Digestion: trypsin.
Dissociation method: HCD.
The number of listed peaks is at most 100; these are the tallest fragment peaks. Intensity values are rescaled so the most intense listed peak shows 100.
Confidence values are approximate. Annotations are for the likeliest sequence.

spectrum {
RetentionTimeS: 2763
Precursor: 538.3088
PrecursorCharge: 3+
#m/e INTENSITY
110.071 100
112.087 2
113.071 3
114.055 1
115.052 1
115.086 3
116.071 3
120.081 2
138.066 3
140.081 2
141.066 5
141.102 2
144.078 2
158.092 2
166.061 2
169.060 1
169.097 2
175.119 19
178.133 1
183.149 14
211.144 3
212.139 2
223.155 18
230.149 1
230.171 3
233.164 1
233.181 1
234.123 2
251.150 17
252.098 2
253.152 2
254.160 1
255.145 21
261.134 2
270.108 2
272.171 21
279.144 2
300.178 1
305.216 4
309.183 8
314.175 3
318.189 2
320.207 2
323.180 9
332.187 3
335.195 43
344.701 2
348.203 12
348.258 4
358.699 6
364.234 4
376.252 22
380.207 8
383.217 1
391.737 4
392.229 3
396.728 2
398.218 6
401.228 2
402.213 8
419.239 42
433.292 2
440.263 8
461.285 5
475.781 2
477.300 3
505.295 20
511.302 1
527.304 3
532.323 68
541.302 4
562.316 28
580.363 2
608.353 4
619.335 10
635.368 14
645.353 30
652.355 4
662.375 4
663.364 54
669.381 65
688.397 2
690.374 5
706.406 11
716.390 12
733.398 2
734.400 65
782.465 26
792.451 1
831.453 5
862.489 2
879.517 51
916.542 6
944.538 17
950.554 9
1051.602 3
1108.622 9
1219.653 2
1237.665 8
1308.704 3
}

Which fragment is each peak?
m/z 110.071: immonium H
m/z 112.087: immonium R-NH3
m/z 120.081: immonium F
m/z 141.102: int(AP-CO)
m/z 158.092: y1-NH3+
m/z 169.097: int(AP)
m/z 175.119: y1+
m/z 183.149: int(PL-CO)
m/z 211.144: int(PL)
m/z 223.155: int(LH-CO)
m/z 251.150: int(LH)
m/z 254.160: y2-H2O+
m/z 255.145: y2-NH3+
m/z 272.171: y2+
m/z 305.216: whole tag
m/z 335.195: y5++
m/z 348.203: int(PLH)
m/z 348.258: a1+
m/z 364.234: int(LHI)
m/z 376.252: b1+
m/z 391.737: y6++
m/z 398.218: int(HIF)
m/z 401.228: y3-H2O+
m/z 402.213: y3-NH3+
m/z 419.239: y3+
m/z 440.263: y7++
m/z 461.285: int(PLHI)
m/z 475.781: y8++
m/z 477.300: a2+
m/z 505.295: b2+
m/z 511.302: int(LHIF)
m/z 532.323: y4+
m/z 541.302: b8++
m/z 562.316: b3+
m/z 608.353: int(PLHIF)
m/z 619.335: y11++
m/z 635.368: a4+
m/z 645.353: b4-H2O+
m/z 652.355: y5-NH3+
m/z 662.375: b10-H2O++
m/z 663.364: b4+
m/z 669.381: y5+
m/z 706.406: a5+
m/z 716.390: b5-H2O+
m/z 734.400: b5+
m/z 782.465: y6+
m/z 831.453: b6+
m/z 862.489: y7-NH3+
m/z 879.517: y7+
m/z 916.542: a7+
m/z 944.538: b7+
m/z 950.554: y8+
m/z 1051.602: y9+
m/z 1108.622: y10+
m/z 1219.653: y11-H2O+
m/z 1237.665: y11+

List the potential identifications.
[TMTpro]-AEGTAPLHIFPR
ID confidence: confident, 99%

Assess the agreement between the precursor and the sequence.
That is an error of -0.7 ppm, since the calculated m/z is 538.3092.

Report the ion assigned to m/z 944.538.
m/z 944.538 corresponds to b7+, i.e. the first 7 residues (AEGTAPL), charge 1+.

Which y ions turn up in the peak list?
y1, y2, y3, y4, y5, y6, y7, y8, y9, y10 and y11.

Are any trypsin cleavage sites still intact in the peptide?
No missed sites.